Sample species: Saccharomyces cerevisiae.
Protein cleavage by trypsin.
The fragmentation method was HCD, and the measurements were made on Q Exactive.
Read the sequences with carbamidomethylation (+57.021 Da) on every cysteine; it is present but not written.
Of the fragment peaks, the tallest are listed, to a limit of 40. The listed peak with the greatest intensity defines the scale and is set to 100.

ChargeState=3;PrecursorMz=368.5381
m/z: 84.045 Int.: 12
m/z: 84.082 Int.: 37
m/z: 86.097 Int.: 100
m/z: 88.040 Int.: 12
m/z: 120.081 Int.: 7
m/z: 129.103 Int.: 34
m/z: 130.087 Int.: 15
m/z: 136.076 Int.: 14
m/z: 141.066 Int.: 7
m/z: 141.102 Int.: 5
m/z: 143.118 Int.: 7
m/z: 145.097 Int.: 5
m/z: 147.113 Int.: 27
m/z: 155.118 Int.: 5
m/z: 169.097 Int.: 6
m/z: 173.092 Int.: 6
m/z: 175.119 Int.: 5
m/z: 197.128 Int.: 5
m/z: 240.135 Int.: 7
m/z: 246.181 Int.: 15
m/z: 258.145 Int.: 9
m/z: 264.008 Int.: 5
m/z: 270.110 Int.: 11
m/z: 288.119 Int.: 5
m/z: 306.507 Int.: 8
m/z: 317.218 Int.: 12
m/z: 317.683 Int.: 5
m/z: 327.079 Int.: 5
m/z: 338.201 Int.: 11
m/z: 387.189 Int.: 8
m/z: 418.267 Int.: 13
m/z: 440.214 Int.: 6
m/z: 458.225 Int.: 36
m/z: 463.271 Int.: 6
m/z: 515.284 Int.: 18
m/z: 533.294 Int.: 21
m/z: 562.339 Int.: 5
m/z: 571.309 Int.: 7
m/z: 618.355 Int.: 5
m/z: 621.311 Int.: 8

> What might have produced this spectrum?
1) KEEALDTAVK [0.99]

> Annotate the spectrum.
imm(E-18) at 84.045, imm(K-17) at 84.082, imm(L/I) at 86.097, imm(D) at 88.040, y1-18 at 129.103, y1-17 at 130.087, TA-28 internal at 145.097, y1 at 147.113, TA internal at 173.092, b2-18 at 240.135, y2 at 246.181, b2 at 258.145, DTA-18 internal at 270.110, DTA internal at 288.119, y3 at 317.218, b3 at 387.189, y4 at 418.267, b4-18 at 440.214, b4 at 458.225, y5-18 at 515.284, y5 at 533.294, b5 at 571.309

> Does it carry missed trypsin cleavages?
Cleavage was missed after K1, for a total of 1.